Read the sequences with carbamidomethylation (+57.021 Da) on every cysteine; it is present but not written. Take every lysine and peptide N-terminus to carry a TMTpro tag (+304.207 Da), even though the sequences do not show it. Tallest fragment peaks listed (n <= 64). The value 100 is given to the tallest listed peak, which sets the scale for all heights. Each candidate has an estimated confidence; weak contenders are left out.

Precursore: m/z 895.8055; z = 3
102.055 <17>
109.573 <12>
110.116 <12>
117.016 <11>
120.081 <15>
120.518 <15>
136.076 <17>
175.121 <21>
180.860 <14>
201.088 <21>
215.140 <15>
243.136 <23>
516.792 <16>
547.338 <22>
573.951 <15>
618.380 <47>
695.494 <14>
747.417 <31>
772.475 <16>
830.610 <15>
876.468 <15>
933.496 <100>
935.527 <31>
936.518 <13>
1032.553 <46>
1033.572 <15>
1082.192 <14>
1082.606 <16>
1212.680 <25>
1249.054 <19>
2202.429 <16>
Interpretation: ELAEEGVLEEAEFYNIASLVR
Estimated confidence: 0.99
Modified residues: only the fixed ones | Elemental formula: C114[13C]7H190N26[15N]2O40 | Calculated monoisotopic mass: 2684.3870 Da | Error: +2.9 ppm | Protein match: Potassium channel tetramerisation domain containing 2 (Kctd2, A2A9V9) | Residues: 145-165 | Species: Mus musculus
Ions assigned: 175.121 = y1; 772.475 = y7; 935.527 = y8; 1082.606 = y9; 547.338 = b2; 618.380 = b3; 747.417 = b4; 876.468 = b5; 933.496 = b6; 1032.553 = b7; 201.088 = internal AE; 215.140 = internal LE-CO; 243.136 = internal LE; 102.055 = imm(E); 120.081 = imm(F); 136.076 = imm(Y)

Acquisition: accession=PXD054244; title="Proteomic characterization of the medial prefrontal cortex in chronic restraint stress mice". Sample organism: Mus musculus. Experimental condition: material: medial prefrontal cortex. Digest: trypsin. Acquisition instrument: Orbitrap Fusion Lumos.